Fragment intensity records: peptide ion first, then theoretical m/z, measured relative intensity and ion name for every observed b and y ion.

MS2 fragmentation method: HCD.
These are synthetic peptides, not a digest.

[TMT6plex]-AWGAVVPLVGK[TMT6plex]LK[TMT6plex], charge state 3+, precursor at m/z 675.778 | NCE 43
301.207, 999 b1+
376.276, 460 y1+
423.812, 50 y3++
452.323, 180 y4++
487.287, 210 b2+
489.360, 220 y2+
501.857, 140 y5++
544.308, 300 b3+
558.399, 30 y6++
606.926, 529 y7++
615.345, 829 b4+
656.460, 90 y8++
705.994, 10 y9++
714.414, 739 b5+
741.513, 10 y10++
768.987, 50 b11++
770.024, 30 y11++
813.482, 410 b6+
846.618, 50 y3+
863.063, 10 y12++
903.639, 240 y4+
1002.708, 110 y5+
1023.619, 30 b8+
1115.792, 30 y6+
1122.687, 10 b9+
1212.844, 270 y7+
1311.913, 30 y8+

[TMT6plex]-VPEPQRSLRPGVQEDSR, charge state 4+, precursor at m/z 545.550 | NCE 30
175.119, 20 y1+
262.151, 656 y2+
329.239, 81 b1+
377.178, 10 y3+
431.593, 20 b9+++
444.215, 10 y8++
468.777, 10 b6++
506.221, 10 y4+
542.289, 424 y14+++
555.334, 252 b3+
601.674, 20 b14+++
617.654, 40 y16+++
622.323, 30 y11++
634.279, 20 y5+
640.016, 999 b15+++
669.027, 30 b16+++
887.422, 10 y8+

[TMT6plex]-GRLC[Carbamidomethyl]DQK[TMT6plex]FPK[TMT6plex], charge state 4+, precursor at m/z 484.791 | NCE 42
222.150, 90 b2++
237.168, 80 y2++
287.192, 40 b1+
358.707, 30 b4++
376.276, 390 y1+
416.221, 529 b5++
439.589, 40 b7+++
473.328, 999 y2+
480.250, 40 b6++
488.611, 40 b8+++
489.331, 100 y4++
553.360, 190 y5++
556.377, 50 b3+
610.874, 50 y6++
620.397, 160 y3+
658.879, 30 b7++
690.889, 20 y7++
716.407, 20 b4+
747.431, 20 y8++
831.434, 120 b5+
959.493, 80 b6+

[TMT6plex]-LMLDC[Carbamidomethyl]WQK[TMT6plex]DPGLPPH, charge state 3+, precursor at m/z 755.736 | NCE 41
156.077, 999 y1+
253.130, 879 y2+
343.254, 380 b1+
350.182, 889 y3+
474.295, 290 b2+
587.379, 170 b3+
617.341, 60 y6+
702.406, 480 b4+
767.420, 130 b8++
824.933, 629 b9++
862.436, 240 b5+
873.460, 40 b10++
901.970, 230 b11++
958.512, 50 b12++
1048.516, 50 b6+
1176.574, 80 b7+

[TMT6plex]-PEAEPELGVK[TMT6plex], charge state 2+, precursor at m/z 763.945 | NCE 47
327.223, 40 b1+
376.276, 539 y1+
456.266, 999 b2+
475.344, 110 y2+
527.303, 450 b3+
532.366, 250 y3+
645.450, 150 y4+
656.345, 340 b4+
753.398, 40 b5+
774.492, 20 y5+
871.545, 120 y6+
882.441, 90 b6+
995.525, 20 b7+
1052.546, 30 b8+

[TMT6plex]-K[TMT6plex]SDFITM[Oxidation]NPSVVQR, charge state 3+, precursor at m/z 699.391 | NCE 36
175.119, 130 y1+
294.218, 30 b1++
303.178, 30 y2+
337.734, 20 b2++
343.203, 40 y6++
395.247, 999 b3++
402.246, 50 y3+
468.781, 310 b4++
501.314, 50 y4+
525.323, 280 b5++
575.847, 210 b6++
587.428, 20 b1+
588.346, 70 y5+
649.365, 50 b7++
685.399, 300 y6+
706.386, 80 b8++
789.487, 60 b3+
798.429, 30 b10++
799.442, 140 y7+
936.555, 50 b4+
946.477, 10 y8+
1047.525, 20 y9+
1049.640, 30 b5+
1150.687, 10 b6+

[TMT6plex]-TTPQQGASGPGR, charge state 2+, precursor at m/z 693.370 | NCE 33
175.119, 250 y1+
329.193, 120 y3+
331.218, 519 b1+
386.215, 60 y4+
432.266, 659 b2+
473.247, 40 y5+
528.265, 40 y11++
601.305, 200 y7+
657.377, 110 b4+
729.364, 120 y8+
785.435, 160 b5+
842.457, 120 b6+
913.494, 190 b7+
954.475, 999 y10+
1000.526, 190 b8+
1055.523, 380 y11+
1057.548, 150 b9+

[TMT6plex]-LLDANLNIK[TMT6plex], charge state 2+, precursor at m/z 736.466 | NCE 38
343.254, 659 b1+
376.276, 649 y1+
456.338, 270 b2+
489.360, 330 y2+
571.365, 999 b3+
603.403, 330 y3+
642.402, 160 b4+
716.487, 170 y4+
756.445, 400 b5+
830.530, 180 y5+
869.529, 190 b6+
901.567, 480 y6+
983.572, 350 b7+
1016.594, 220 y7+
1096.656, 160 b8+
1129.678, 280 y8+

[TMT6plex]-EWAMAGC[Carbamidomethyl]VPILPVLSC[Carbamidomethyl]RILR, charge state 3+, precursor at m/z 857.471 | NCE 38
175.119, 460 y1+
279.198, 10 y4++
288.203, 60 y2+
359.213, 579 b1+
401.287, 90 y3+
402.729, 20 y6++
459.271, 30 y7++
508.805, 10 y8++
545.292, 420 b2+
557.332, 290 y9++
613.874, 110 y10++
616.329, 999 b3+
717.419, 40 y5+
718.942, 210 y12++
747.370, 989 b4+
768.476, 50 y13++
804.451, 60 y6+
818.407, 490 b5+
848.492, 30 y14++
875.428, 659 b6+
877.002, 50 y15++
912.521, 70 y16++
917.535, 50 y7+
978.041, 50 y17++
1013.560, 30 y18++
1016.603, 20 y8+
1035.459, 899 b7+
1113.656, 270 y9+
1134.527, 390 b8+
1198.646, 30 b19++
1226.740, 70 y10+
1344.664, 40 b10+
1436.877, 130 y12+

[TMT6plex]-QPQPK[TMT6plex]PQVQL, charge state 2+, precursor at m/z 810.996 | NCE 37
260.160, 10 y2+
358.229, 999 b1+
359.229, 110 y3+
519.329, 230 b5++
519.829, 90 y7++
567.855, 20 b6++
583.340, 220 b3+
584.340, 160 y5+
631.885, 280 b7++
632.385, 180 y9++
681.419, 250 b8++
745.448, 120 b9++
941.598, 30 y6+
1037.651, 60 b5+
1038.651, 350 y7+
1166.709, 10 y8+
1262.762, 10 b7+
1263.762, 240 y9+

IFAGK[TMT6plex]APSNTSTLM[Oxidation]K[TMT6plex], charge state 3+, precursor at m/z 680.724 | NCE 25
261.160, 400 b2+
262.159, 133 y2++
318.701, 200 y3++
332.197, 67 b3+
369.225, 133 y4++
376.276, 533 y1+
409.260, 200 b6++
412.741, 67 y5++
457.787, 67 b7++
463.265, 67 y6++
523.311, 999 y2+
558.324, 200 b9++
608.848, 400 b10++
612.329, 666 y9++
636.395, 599 y3+
647.847, 200 y10++
652.364, 200 b11++
702.888, 266 b12++
737.443, 533 y4+
746.476, 200 b5+
759.430, 200 b13++
817.513, 666 b6+
824.475, 599 y5+
826.476, 133 y11++
832.948, 67 b14++
854.987, 466 y12++
890.506, 799 y13++
925.523, 200 y6+
964.040, 67 y14++
1001.598, 67 b8+
1039.566, 67 y7+
1115.641, 133 b9+
1126.598, 67 y8+
1216.689, 67 b10+
1223.650, 400 y9+

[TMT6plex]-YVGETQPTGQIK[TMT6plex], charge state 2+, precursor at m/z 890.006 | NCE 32
376.276, 490 y1+
393.234, 549 b1+
436.774, 20 y6++
489.360, 210 y2+
492.302, 370 b2+
549.323, 100 b3+
617.418, 60 y3+
674.440, 190 y4+
678.366, 340 b4+
693.893, 20 y11++
775.488, 70 y5+
779.414, 250 b5+
872.540, 999 y6+
907.472, 619 b6+
1000.599, 110 y7+
1004.525, 20 b7+
1101.646, 220 y8+
1105.573, 70 b8+
1162.594, 40 b9+
1230.689, 60 y9+
1287.711, 330 y10+
1290.653, 180 b10+
1386.779, 240 y11+
1403.737, 130 b11+